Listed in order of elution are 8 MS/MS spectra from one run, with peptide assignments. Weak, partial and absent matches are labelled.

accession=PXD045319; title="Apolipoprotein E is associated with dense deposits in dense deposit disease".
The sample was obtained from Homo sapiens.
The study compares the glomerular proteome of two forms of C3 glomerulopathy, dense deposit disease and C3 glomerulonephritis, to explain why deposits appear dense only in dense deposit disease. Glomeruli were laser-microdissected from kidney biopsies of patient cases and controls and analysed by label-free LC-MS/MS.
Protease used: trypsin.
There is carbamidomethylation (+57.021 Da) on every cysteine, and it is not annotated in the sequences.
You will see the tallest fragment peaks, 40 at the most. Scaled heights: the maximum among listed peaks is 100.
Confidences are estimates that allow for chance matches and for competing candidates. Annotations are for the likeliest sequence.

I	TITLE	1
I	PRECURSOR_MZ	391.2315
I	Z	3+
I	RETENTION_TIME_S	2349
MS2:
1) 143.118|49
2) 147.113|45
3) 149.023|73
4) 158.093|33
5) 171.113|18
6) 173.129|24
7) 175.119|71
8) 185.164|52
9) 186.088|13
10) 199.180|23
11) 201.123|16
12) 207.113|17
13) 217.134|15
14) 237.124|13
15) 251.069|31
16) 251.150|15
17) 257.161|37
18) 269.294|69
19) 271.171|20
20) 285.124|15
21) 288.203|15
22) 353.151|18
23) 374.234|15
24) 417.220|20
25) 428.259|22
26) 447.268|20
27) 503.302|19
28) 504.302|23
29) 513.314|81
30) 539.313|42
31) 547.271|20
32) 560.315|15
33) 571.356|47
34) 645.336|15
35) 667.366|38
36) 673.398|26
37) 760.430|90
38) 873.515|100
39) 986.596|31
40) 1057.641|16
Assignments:
158.093	a2
175.119	y1
186.088	b2
428.259	y8-H2O 2+
560.315	y5
673.398	y6
760.430	y7
873.515	y8
986.596	y9
1057.641	y10
Best match: NALLSLAK[+14.0157]GDR
Probability: 80%
Also possible: NALLSLAKGD[+14.0157]R, 5%
The doubt is over which residue is modified.
Protein match: Annexin A1 (ANXA1, P04083)
Protein positions: 178-188

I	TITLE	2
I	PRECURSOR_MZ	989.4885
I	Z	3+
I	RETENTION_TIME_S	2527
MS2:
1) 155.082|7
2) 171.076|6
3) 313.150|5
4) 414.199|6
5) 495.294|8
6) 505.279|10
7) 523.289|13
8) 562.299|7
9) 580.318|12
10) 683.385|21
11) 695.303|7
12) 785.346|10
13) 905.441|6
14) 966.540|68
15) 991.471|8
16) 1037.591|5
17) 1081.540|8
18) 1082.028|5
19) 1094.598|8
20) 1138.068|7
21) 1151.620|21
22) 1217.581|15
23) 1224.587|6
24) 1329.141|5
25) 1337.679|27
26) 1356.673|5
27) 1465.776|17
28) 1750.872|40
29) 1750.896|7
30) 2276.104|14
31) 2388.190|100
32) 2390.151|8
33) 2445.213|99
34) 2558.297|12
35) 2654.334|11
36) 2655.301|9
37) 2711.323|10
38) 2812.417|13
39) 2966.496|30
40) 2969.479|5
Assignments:
155.082	b2
171.076	GP[+15.9949] internal
313.150	b4
414.199	P[+15.9949]GDK internal
495.294	a6
505.279	b6-H2O
523.289	b6
562.299	b7-H2O
580.318	b7
683.385	y7
966.540	y10
1037.591	y11
1094.598	y12
1151.620	y13
1337.679	y15
1465.776	y16
1750.872	y19
2654.334	y29
2711.323	y30
2812.417	y31
Best match: GPTGPIGP[+15.9949]P[+15.9949]GPAGQP[+15.9949]GDKGEGGAP[+15.9949]GLP[+15.9949]GIAGPR
Probability: 15%
Also possible: GPTGPIGPP[+15.9949]GP[+15.9949]AGQP[+15.9949]GDKGEGGAP[+15.9949]GLP[+15.9949]GIAGPR, 15%
The doubt is over which residue is modified.

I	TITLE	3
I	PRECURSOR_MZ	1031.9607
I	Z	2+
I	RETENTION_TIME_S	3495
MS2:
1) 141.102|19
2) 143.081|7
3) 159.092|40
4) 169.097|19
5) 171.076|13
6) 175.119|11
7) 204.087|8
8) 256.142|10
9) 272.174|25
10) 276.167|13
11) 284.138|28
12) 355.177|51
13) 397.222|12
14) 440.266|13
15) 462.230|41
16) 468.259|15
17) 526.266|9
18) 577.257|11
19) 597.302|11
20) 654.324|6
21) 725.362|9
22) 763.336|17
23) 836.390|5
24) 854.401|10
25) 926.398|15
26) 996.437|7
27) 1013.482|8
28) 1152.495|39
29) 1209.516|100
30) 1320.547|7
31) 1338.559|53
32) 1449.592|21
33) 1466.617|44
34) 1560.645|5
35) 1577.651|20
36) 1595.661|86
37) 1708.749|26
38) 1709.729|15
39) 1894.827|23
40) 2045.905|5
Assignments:
159.092	imm W
175.119	y1
256.142	a2
276.167	y2
284.138	b2
397.222	b3
526.266	b4
654.324	b5
Best match: PWIEQEGPEYWDQETR
Probability: 85%
Elemental formula: C93H127N23O31
Calculated mass: 2061.9068 Da
Mass error: +0.0 ppm
Explained intensity: 15%
Protein match: HLA class I histocompatibility antigen, A alpha chain (HLA-A, P04439)
Protein positions: 74-89

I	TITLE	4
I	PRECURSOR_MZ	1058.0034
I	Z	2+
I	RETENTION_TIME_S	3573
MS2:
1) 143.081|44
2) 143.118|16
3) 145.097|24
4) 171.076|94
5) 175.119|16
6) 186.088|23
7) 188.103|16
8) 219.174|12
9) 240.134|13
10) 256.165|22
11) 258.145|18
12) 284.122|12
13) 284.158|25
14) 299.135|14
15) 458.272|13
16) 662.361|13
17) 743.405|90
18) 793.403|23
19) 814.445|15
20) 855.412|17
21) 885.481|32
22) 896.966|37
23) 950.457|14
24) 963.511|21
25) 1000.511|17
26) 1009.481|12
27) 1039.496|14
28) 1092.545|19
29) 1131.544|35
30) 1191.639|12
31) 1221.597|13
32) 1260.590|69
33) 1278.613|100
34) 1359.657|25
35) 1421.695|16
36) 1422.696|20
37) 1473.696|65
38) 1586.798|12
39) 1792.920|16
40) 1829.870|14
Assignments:
175.119	y1
240.134	AAP internal
258.145	a3
743.405	y7
814.445	y8
855.412	b9
885.481	y9
1000.511	y10
1131.544	y11
1260.590	y12
1359.657	y13
1473.696	y14
1586.798	y15
1829.870	y18
Best match: GQ[+0.9840]VGGEINVEMDAAPGVDLSR
Probability: 70%

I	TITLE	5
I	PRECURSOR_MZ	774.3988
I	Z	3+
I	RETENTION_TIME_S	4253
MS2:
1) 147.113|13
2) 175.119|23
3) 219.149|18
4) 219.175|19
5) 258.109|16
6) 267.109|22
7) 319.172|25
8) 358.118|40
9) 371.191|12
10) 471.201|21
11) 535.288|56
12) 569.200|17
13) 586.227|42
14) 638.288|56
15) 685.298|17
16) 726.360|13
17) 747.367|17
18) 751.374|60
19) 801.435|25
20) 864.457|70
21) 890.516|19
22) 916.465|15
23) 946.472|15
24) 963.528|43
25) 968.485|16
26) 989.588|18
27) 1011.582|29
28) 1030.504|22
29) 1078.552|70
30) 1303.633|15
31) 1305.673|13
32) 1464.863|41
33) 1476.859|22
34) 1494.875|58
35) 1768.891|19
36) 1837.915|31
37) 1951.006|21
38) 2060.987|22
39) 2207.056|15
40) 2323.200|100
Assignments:
147.113	y1
258.109	b2
371.191	b3
535.288	y4
747.367	y6
1768.891	b16-H2O
1837.915	y16
1951.006	y17
Best match: QEILAALEK[+14.0157]GCSFLPDPYQK
Probability: 35%

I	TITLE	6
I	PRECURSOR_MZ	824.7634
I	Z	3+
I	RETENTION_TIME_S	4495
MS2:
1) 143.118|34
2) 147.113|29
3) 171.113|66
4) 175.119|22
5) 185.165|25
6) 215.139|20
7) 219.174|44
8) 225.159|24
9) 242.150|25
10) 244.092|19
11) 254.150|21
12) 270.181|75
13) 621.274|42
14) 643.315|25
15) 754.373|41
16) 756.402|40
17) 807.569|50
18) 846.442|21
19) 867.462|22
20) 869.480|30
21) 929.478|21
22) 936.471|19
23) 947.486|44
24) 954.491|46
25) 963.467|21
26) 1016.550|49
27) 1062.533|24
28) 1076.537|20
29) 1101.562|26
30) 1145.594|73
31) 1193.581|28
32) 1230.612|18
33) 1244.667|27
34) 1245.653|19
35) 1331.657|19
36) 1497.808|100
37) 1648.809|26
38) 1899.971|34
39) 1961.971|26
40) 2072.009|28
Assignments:
143.118	a2
147.113	y1
171.113	b2
242.150	IQ internal
254.150	PK[+27.9949] internal
270.181	b3
643.315	y6
756.402	y7
869.480	y8
1016.550	y9
1145.594	y10
1244.667	y11
1497.808	y13
1961.971	y17
2072.009	y18-H2O
Best match: VAVIQFSDDPK[+27.9949]VEFLLNAHSSK
Probability: 90%
Elemental formula: C112H174N28O35
Calculated mass: 2471.2696 Da
Mass error: -0.5 ppm
Explained intensity: 48%
Protein match: Collagen alpha-3(VI) chain (COL6A3, P12111)
Protein positions: 1271-1292

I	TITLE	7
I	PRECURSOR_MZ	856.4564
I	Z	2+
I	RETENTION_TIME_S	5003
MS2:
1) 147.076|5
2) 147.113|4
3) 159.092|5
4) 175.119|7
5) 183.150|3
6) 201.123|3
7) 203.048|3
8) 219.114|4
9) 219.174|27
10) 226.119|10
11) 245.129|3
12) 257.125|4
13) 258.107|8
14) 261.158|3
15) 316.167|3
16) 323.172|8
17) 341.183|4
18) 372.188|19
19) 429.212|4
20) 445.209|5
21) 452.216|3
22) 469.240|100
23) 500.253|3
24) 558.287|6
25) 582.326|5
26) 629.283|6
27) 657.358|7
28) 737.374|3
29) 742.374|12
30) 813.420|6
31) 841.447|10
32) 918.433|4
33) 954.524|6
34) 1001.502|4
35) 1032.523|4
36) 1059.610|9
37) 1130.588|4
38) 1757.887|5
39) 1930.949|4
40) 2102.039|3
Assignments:
147.076	y1
219.114	b2
226.119	PQ internal
245.129	PF internal
257.125	y2-H2O
258.107	y2-NH3
316.167	PFA internal
323.172	PPQ internal
372.188	y3
429.212	PSPF internal
445.209	PFAE internal
452.216	y4-NH3
469.240	y4
500.253	PSPFA internal
582.326	y5
657.358	PFAELV internal
918.433	b9
1130.588	b11
Best match: FAAPSPFAELVLPPQQ
Probability: 90%
Elemental formula: C82H122N18O22
Calculated mass: 1710.8981 Da
Mass error: +0.1 ppm
Explained intensity: 60%
Protein match: Thymidine phosphorylase (TYMP, P19971)
Protein positions: 467-482

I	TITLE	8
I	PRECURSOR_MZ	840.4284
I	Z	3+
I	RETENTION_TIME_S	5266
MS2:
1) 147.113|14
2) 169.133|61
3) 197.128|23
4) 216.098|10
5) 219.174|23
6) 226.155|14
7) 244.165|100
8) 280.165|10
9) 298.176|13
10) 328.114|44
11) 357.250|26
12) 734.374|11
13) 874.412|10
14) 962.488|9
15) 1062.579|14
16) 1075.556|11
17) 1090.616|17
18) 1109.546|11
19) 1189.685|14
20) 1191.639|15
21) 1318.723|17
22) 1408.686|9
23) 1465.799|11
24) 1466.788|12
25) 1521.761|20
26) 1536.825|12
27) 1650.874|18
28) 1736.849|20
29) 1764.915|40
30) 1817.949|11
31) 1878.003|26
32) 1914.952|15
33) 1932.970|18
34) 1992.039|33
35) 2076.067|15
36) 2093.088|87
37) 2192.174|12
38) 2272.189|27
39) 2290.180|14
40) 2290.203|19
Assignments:
147.113	y1
169.133	PV-CO internal
197.128	PV internal
216.098	TN internal
226.155	y2-H2O
244.165	y2
280.165	PVT-H2O internal
298.176	PVT internal
328.114	b3
357.250	y3
1090.616	y9
1189.685	y10
1318.723	y11
1465.799	y12
1536.825	y13
1650.874	y14
1764.915	y15
1878.003	y16
1992.039	y17
2076.067	y18-NH3
2093.088	y18
2192.174	y19
2272.189	y20-NH3
Best match: DDPVTNLNNAFEVAEK[+14.0157]YLDIPK
Probability: 70%
Also possible: DDPVTNLNNAFEVAE[+14.0157]KYLDIPK, 10%; DDPVTNLNNAFEVAEKYLD[+14.0157]IPK, 5%
The doubt is over which residue is modified.
Protein match: Alpha-actinin-4 (ACTN4, O43707)
Protein positions: 218-239